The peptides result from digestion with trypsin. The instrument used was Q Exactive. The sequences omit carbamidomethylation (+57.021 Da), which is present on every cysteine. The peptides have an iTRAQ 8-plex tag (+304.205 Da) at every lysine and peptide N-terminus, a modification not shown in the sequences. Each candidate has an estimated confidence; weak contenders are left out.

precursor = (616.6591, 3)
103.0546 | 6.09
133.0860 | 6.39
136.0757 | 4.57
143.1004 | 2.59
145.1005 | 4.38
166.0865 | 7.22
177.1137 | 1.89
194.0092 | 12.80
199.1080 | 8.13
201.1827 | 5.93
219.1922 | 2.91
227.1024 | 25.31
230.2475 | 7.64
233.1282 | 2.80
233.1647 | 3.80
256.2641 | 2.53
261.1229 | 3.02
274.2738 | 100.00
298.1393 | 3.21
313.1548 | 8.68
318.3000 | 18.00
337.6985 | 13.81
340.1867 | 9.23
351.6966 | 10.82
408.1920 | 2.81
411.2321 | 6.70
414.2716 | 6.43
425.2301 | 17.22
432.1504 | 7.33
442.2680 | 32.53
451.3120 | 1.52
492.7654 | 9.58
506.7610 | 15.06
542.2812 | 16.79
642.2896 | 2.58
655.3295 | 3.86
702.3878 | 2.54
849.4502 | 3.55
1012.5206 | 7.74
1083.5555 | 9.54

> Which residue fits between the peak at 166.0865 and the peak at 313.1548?
The spacing comes out at 147.0683. That corresponds to phenylalanine (F), residue mass 147.0684.

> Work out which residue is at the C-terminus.
Phenylalanine, F.

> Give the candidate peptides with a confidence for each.
HPYFYAPELLFF
Certainty: almost certain, 99%

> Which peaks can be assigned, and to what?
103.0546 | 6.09 [unknown]
133.0860 | 6.39 [unknown]
136.0757 | 4.57 [imm(Y)]
143.1004 | 2.59 [unknown]
145.1005 | 4.38 [unknown]
166.0865 | 7.22 [y(1)]
177.1137 | 1.89 [unknown]
194.0092 | 12.80 [unknown]
199.1080 | 8.13 [unknown]
201.1827 | 5.93 [unknown]
219.1922 | 2.91 [unknown]
227.1024 | 25.31 [unknown]
230.2475 | 7.64 [unknown]
233.1282 | 2.80 [unknown]
233.1647 | 3.80 [unknown]
256.2641 | 2.53 [unknown]
261.1229 | 3.02 [unknown]
274.2738 | 100.00 [unknown]
298.1393 | 3.21 [APE internal]
313.1548 | 8.68 [y(2)]
318.3000 | 18.00 [unknown]
337.6985 | 13.81 [unknown]
340.1867 | 9.23 [PEL internal]
351.6966 | 10.82 [b(3)++]
408.1920 | 2.81 [PYF internal]
411.2321 | 6.70 [unknown]
414.2716 | 6.43 [a(1)]
425.2301 | 17.22 [b(4)++]
432.1504 | 7.33 [unknown]
442.2680 | 32.53 [b(1)]
451.3120 | 1.52 [unknown]
492.7654 | 9.58 [unknown]
506.7610 | 15.06 [b(5)++]
542.2812 | 16.79 [b(6)++]
642.2896 | 2.58 [PYFYA internal]
655.3295 | 3.86 [b(8)++]
702.3878 | 2.54 [b(3)]
849.4502 | 3.55 [b(4)]
1012.5206 | 7.74 [b(5)]
1083.5555 | 9.54 [b(6)]